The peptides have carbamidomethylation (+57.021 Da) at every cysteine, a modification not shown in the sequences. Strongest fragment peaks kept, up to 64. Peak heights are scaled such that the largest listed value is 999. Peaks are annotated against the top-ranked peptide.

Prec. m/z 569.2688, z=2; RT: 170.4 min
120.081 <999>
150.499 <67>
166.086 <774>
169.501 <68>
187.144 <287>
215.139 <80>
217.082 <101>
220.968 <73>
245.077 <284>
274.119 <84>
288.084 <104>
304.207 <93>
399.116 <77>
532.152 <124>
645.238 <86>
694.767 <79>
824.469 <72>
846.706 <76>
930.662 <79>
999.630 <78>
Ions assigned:
| m/z | ion |
|---|---|
| 120.081 | imm. F |
| 166.086 | y1 |
| 187.144 | IT-CO internal |
| 215.139 | IT internal |
| 217.082 | a2 |
| 245.077 | b2 |
| 288.084 | DGD internal |
| 399.116 | b4-H2O |
| 532.152 | b5 |
| 645.238 | b6 |
Leading candidate: DEDGDLITIF [strong]
Elemental formula: C50H76N10O20 | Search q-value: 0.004 | Source protein: Protein TFG (TFG, Q92734) | Protein's organism: Homo sapiens

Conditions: The sample is from Homo sapiens. Sample conditions: material: brain microvessels; extract: tryptic peptides (FASP). Digestion enzyme: trypsin. The measurements used Q Exactive HF as the mass spectrometer and HCD for fragmentation.